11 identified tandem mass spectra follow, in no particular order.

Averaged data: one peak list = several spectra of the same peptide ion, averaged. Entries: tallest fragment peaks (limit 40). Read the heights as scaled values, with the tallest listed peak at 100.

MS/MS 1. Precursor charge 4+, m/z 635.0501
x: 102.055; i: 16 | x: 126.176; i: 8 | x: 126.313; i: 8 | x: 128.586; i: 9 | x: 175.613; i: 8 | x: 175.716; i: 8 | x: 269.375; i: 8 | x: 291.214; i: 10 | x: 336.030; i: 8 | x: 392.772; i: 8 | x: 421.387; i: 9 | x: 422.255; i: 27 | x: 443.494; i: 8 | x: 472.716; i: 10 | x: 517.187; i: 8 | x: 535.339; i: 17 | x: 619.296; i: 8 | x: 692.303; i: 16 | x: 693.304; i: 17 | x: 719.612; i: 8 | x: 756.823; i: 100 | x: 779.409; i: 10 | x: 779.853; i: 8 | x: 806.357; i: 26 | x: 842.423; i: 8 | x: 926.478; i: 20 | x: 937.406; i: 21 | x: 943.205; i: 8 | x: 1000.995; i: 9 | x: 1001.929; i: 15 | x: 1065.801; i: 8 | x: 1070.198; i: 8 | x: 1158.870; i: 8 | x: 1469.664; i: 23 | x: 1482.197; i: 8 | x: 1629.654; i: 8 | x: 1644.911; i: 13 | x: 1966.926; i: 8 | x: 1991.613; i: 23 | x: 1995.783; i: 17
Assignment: [iTRAQ4plex]-AADHFEEFYEEVFDELMK[iTRAQ4plex] [99%]
Peaks accounted for: 102.055 is immonium E, 291.214 is y1, 422.255 is y2, 472.716 is b7(2+), 535.339 is y3, 692.303 is b10(2+), 756.823 is b11(2+), 779.409 is y5, 806.357 is b12(2+), 926.478 is y6, 937.406 is b14(2+), 1001.929 is b15(2+)

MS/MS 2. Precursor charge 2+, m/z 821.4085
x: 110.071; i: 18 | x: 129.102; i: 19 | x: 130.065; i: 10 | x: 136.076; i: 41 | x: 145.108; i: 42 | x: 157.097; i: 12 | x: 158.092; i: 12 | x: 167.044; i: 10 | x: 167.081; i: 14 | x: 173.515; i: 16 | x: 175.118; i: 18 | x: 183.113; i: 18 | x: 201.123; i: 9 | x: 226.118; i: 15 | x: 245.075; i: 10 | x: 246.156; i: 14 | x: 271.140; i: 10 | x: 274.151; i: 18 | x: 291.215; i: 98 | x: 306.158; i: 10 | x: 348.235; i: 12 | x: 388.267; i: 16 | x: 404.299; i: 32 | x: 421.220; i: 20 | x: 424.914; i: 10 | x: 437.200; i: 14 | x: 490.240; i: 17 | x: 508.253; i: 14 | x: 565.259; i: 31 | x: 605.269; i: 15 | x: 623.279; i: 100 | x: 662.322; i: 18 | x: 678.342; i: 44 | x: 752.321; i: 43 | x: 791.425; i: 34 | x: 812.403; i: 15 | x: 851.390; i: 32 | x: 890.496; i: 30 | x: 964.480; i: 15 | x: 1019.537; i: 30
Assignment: [iTRAQ4plex]-EFSDEVLLQMMR [99%]
Peaks accounted for: 145.108 is tag ion, 158.092 is y1-17, 175.118 is y1, 245.075 is internal-DE, 246.156 is a1, 274.151 is b1, 306.158 is y2, 421.220 is b2, 437.200 is y3, 490.240 is b3-18, 508.253 is b3, 565.259 is y4, 605.269 is b4-18, 623.279 is b4, 678.342 is y5, 752.321 is b5, 791.425 is y6, 812.403 is parent-18(2+), 851.390 is b6, 890.496 is y7, 964.480 is b7, 1019.537 is y8

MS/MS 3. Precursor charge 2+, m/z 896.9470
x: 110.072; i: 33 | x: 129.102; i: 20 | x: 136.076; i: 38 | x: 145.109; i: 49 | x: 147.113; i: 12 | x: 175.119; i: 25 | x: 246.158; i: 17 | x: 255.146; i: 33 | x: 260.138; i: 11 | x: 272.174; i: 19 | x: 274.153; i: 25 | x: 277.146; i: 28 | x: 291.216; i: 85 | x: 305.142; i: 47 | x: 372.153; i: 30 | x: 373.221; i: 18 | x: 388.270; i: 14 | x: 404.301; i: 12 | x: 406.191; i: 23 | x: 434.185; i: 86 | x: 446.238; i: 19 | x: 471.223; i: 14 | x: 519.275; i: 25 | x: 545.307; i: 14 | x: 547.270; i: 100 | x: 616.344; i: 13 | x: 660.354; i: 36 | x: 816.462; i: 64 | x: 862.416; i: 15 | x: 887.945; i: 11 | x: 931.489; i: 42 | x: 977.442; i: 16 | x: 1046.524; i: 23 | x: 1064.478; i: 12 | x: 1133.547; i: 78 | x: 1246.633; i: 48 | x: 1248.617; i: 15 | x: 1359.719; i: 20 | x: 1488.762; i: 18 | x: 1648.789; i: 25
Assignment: [iTRAQ4plex]-C[Carbamidomethyl]ELLSDDSLAVSSPR [99%]
Peaks accounted for: 145.109 is tag ion, 175.119 is y1, 255.146 is y2-17, 272.174 is y2, 277.146 is a1, 305.142 is b1, 406.191 is a2, 434.185 is b2, 446.238 is y4, 519.275 is a3, 545.307 is y5, 547.270 is b3, 616.344 is y6, 660.354 is b4, 816.462 is y8, 862.416 is b6, 887.945 is parent-18(2+), 931.489 is y9, 977.442 is b7, 1046.524 is y10, 1064.478 is b8, 1133.547 is y11, 1246.633 is y12, 1359.719 is y13, 1488.762 is y14

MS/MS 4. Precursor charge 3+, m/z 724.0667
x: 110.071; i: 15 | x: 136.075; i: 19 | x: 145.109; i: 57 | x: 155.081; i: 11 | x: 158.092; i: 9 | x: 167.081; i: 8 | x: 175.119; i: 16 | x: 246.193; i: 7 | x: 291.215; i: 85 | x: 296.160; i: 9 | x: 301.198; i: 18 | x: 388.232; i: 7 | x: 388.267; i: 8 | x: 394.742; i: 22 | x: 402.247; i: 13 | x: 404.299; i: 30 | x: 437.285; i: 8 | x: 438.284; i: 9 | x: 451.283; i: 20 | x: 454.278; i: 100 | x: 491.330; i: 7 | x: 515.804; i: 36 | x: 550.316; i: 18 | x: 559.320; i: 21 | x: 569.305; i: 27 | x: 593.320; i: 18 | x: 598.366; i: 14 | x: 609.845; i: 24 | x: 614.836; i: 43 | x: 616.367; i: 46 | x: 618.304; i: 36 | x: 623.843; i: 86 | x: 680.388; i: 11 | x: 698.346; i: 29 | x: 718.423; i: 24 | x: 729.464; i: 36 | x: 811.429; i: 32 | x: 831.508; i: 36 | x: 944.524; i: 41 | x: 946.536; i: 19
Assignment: [iTRAQ4plex]-EIK[iTRAQ4plex]ELESEILEDYK[iTRAQ4plex] [99%]
Peaks accounted for: 136.075 is immonium Y, 145.109 is tag ion, 291.215 is y1, 394.742 is b4(2+), 402.247 is internal-K[iTRAQ4plex]E, 451.283 is b5(2+), 454.278 is y2, 515.804 is b6(2+), 550.316 is b7-18(2+), 559.320 is b7(2+), 569.305 is y3, 614.836 is b8-18(2+), 623.843 is b8(2+), 680.388 is b9(2+), 698.346 is y4, 811.429 is y5

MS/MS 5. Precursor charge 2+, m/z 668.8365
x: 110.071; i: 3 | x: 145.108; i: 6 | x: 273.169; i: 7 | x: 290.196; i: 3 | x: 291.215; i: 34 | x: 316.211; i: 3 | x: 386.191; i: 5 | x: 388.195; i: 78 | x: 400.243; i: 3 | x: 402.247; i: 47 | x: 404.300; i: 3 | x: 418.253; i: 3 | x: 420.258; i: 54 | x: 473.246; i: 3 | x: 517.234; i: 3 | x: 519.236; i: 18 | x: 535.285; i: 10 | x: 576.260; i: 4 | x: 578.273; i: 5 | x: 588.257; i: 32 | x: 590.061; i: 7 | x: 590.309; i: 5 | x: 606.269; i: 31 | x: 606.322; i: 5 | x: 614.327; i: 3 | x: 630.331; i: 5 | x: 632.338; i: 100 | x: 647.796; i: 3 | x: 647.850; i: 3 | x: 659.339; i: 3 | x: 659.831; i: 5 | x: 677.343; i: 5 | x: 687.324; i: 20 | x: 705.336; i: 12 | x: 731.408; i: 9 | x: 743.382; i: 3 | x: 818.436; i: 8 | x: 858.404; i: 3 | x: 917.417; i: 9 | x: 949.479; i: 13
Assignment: [iTRAQ4plex]-GADMSVPDEK[iTRAQ4plex] [99%]
Peaks accounted for: 145.108 is tag ion, 273.169 is b2, 291.215 is y1, 388.195 is b3, 402.247 is y2-18, 420.258 is y2, 519.236 is b4, 535.285 is y3, 578.273 is a5, 588.257 is b5-18, 606.269 is b5, 614.327 is y4-18, 632.338 is y4, 659.831 is parent-18(2+), 677.343 is a6, 687.324 is b6-18, 705.336 is b6, 731.408 is y5, 818.436 is y6, 917.417 is b8, 949.479 is y7

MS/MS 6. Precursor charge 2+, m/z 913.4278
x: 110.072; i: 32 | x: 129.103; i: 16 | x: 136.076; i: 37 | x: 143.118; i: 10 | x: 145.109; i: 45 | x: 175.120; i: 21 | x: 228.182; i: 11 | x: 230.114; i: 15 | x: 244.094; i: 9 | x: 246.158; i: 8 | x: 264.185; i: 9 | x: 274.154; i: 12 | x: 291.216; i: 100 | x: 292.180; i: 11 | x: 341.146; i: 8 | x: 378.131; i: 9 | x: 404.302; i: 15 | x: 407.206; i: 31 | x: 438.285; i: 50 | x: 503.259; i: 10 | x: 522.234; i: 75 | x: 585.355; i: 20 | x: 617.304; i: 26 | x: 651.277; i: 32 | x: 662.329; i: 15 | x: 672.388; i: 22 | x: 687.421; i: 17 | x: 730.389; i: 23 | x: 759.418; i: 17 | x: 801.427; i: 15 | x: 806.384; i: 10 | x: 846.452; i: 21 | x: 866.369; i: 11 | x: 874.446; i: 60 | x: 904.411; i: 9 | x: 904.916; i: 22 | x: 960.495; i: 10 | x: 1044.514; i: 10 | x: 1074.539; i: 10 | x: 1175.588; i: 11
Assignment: [iTRAQ4plex]-FDDETNNSSSFFK[iTRAQ4plex] [99%]
Peaks accounted for: 145.109 is tag ion, 264.185 is a1, 291.216 is y1, 292.180 is b1, 407.206 is b2, 438.285 is y2, 522.234 is b3, 585.355 is y3, 651.277 is b4, 672.388 is y4, 759.418 is y5, 846.452 is y6, 866.369 is b6, 904.916 is parent-17(2+), 960.495 is y7, 1074.539 is y8, 1175.588 is y9

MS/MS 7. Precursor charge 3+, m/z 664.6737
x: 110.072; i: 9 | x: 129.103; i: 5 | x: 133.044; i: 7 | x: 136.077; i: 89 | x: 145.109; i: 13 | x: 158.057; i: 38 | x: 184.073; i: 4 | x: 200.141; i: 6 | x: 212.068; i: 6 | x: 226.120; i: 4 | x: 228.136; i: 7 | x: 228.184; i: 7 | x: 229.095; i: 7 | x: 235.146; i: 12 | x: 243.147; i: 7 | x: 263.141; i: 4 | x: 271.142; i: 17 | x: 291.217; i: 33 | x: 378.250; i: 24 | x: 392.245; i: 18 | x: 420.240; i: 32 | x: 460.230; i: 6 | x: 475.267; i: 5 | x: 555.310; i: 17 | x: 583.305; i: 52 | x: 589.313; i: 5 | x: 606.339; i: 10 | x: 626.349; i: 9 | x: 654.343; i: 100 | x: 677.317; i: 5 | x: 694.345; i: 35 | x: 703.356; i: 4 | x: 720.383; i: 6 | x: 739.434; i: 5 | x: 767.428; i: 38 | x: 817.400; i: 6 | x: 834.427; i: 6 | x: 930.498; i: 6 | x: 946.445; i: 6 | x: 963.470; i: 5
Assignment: [iTRAQ4plex]-AGFYAIYVENNNNSK[iTRAQ4plex] [99%]
Peaks accounted for: 136.077 is immonium Y, 145.109 is tag ion, 229.095 is internal-NN, 235.146 is internal-YV-28, 263.141 is internal-YV, 291.217 is y1, 378.250 is y2, 392.245 is a3, 420.240 is b3, 475.267 is y3-17, 555.310 is a4, 583.305 is b4, 589.313 is y4-17, 606.339 is y4, 626.349 is a5, 654.343 is b5, 703.356 is y5-17, 720.383 is y5, 739.434 is a6, 767.428 is b6, 817.400 is y6-17, 834.427 is y6, 930.498 is b7, 946.445 is y7-17, 963.470 is y7

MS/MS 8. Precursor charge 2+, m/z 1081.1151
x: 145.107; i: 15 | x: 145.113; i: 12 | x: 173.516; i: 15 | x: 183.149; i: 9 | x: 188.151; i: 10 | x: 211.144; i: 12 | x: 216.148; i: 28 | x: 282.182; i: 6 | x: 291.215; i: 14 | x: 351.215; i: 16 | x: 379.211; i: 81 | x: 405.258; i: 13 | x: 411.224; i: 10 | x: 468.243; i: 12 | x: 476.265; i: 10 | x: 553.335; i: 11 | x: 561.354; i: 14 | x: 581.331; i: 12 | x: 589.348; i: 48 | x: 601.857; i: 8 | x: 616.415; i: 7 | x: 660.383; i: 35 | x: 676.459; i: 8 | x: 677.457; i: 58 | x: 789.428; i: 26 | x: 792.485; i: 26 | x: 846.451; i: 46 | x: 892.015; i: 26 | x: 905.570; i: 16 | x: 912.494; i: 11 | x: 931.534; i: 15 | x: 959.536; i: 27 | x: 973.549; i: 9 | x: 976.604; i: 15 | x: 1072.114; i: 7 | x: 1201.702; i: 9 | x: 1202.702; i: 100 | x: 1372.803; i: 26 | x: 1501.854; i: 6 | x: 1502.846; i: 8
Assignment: [iTRAQ4plex]-AYPLAEGLPEAIDK[iTRAQ4plex]NK[iTRAQ4plex] [99%]
Peaks accounted for: 145.107 is tag ion, 183.149 is internal-PL-28, 188.151 is a1, 211.144 is internal-PL, 216.148 is b1, 282.182 is internal-PLA, 291.215 is y1, 351.215 is a2, 379.211 is b2, 405.258 is y2, 411.224 is internal-PLAE, 468.243 is internal-PLAEG, 476.265 is b3, 561.354 is a4, 581.331 is internal-PLAEGL, 589.348 is b4, 601.857 is y8(2+), 660.383 is b5, 677.457 is y3, 789.428 is b6, 792.485 is y4, 846.451 is b7, 892.015 is y14(2+), 905.570 is y5, 931.534 is a8, 959.536 is b8, 973.549 is y15(2+), 976.604 is y6, 1072.114 is parent-18(2+), 1202.702 is y8, 1372.803 is y10, 1501.854 is y11, 1502.846 is y11 13C

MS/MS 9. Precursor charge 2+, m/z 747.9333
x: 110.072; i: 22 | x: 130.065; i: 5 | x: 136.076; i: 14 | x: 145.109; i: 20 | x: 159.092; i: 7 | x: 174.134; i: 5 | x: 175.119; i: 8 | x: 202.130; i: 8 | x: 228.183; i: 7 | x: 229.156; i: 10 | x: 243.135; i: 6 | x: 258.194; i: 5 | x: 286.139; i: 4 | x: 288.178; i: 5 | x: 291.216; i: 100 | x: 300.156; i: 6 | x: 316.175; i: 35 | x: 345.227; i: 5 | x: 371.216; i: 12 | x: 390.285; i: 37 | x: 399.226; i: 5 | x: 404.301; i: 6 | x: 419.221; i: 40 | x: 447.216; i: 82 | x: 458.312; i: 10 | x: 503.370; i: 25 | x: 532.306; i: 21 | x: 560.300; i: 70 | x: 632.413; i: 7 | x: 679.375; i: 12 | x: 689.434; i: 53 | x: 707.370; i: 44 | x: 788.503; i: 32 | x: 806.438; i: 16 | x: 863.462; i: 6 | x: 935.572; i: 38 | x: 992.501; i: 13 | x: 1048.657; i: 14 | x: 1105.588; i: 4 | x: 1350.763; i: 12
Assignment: [iTRAQ4plex]-GNMLFVGELVK[iTRAQ4plex] [99%]
Peaks accounted for: 145.109 is tag ion, 174.134 is a1, 202.130 is b1, 243.135 is internal-EL, 286.139 is internal-VGE, 288.178 is a2, 291.216 is y1, 300.156 is internal-GEL, 316.175 is b2, 390.285 is y2, 399.226 is internal-VGEL, 419.221 is a3, 447.216 is b3, 503.370 is y3, 532.306 is a4, 560.300 is b4, 632.413 is y4, 679.375 is a5, 689.434 is y5, 707.370 is b5, 788.503 is y6, 806.438 is b6, 863.462 is b7, 935.572 is y7, 992.501 is b8, 1048.657 is y8, 1105.588 is b9

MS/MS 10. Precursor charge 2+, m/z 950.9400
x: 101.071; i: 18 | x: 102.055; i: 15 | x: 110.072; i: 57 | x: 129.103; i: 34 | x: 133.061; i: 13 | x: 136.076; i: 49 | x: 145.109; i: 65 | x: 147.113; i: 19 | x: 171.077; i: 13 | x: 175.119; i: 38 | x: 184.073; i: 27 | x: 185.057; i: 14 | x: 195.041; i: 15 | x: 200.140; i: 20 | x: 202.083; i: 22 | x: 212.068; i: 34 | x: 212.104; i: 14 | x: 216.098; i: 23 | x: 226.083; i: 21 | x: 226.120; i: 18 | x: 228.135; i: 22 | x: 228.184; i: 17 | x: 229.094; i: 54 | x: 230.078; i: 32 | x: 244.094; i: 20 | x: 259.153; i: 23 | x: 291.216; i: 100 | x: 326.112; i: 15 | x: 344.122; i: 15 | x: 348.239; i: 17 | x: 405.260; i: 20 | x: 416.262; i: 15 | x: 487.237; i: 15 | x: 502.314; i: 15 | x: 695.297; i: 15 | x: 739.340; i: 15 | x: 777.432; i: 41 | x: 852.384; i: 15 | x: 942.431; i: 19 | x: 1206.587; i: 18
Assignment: [iTRAQ4plex]-FC[Carbamidomethyl]NENNSNPTYLQR [90%]
Peaks accounted for: 101.071 is immonium Q, 102.055 is immonium E, 136.076 is immonium Y, 145.109 is tag ion, 175.119 is y1, 416.262 is y3, 695.297 is b4, 777.432 is y6, 942.431 is parent-17(2+), 1206.587 is y10

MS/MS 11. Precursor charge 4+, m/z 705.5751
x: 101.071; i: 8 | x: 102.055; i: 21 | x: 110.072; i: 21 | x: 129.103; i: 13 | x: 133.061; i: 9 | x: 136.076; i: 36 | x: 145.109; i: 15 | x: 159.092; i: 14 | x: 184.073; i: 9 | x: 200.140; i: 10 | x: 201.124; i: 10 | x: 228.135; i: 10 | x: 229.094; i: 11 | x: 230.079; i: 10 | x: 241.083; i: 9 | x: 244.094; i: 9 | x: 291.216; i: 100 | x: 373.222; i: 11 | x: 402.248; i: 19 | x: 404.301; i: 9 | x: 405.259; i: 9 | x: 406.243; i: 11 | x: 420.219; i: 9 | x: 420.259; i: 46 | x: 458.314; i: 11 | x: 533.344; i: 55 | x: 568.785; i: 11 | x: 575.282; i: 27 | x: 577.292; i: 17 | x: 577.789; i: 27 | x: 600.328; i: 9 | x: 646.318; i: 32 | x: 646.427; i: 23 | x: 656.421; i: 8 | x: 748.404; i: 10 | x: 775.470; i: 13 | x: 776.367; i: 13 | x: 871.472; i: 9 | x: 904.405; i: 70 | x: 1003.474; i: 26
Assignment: [iTRAQ4plex]-EVSDAEEVLGQEGS[Phospho]M[Oxidation]NEEILEK[iTRAQ4plex] [90%]
Peaks accounted for: 101.071 is immonium Q, 102.055 is immonium E, 145.109 is tag ion, 244.094 is internal-NE, 291.216 is y1, 373.222 is b2, 402.248 is y2-18, 420.259 is y2, 533.344 is y3, 575.282 is b4, 646.318 is b5, 646.427 is y4, 775.470 is y5, 904.405 is b7, 1003.474 is b8

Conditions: The sample was obtained from Plasmodium falciparum. Fragmented using HCD.